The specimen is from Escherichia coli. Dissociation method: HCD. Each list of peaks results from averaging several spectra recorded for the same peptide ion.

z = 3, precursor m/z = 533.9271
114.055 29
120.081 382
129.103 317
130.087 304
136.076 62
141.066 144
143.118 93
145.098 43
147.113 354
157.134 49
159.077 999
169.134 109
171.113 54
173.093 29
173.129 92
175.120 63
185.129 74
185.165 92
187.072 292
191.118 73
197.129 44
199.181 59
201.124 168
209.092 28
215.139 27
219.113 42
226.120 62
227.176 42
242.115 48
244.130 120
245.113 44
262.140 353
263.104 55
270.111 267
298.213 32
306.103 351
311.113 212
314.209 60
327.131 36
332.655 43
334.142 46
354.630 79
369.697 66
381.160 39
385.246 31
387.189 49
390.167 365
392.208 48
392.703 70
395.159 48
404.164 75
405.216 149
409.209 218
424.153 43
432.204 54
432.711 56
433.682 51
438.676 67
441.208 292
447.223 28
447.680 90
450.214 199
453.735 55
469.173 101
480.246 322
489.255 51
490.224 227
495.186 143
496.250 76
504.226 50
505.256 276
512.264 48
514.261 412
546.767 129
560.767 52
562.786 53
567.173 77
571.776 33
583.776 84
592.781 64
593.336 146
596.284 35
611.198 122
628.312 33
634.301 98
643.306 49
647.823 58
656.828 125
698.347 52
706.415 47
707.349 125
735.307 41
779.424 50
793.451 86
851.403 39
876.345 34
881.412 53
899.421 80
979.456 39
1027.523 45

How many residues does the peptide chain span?
Residues: 15.

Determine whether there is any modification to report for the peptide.
Yes, specifically a potassium ion in place of a proton on D6.

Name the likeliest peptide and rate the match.
DATGIDPVSLIAFDK plus a potassium ion in place of a proton (+37.956 Da), site not determined, probability 99%

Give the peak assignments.
120.081	immonium F
129.103	y1-H2O
130.087	y1-NH3
147.113	y1
159.077	a2
187.072	b2
244.130	y2-H2O
245.113	y2-NH3
262.140	y2
270.111	b3-H2O
298.213	int. LIA
314.209	int. SLI
327.131	b4-H2O
334.142	int. AFD
385.246	int. SLIA
409.209	y3
447.223	int. IAFD
480.246	y4
562.786	y10-H2O^2
571.776	y10^2
593.336	y5
611.198	b6
628.312	y11^2
647.823	y12-H2O^2
656.828	y12^2
698.347	y13-H2O^2
706.415	y6
707.349	y13^2
793.451	y7
876.345	b9-H2O

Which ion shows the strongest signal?
m/z 159.077 represents a2, namely the first 2 residues (DA), charge 1+, minus CO.

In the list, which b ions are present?
b2 and b6.

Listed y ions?
y1, y2, y3, y4, y5, y6, y7, y10, y11, y12 and y13.

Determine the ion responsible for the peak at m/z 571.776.
The annotation at m/z 571.776 is y10^2, which stands for the last 10 residues (DPVSLIAFDK), charge 2+.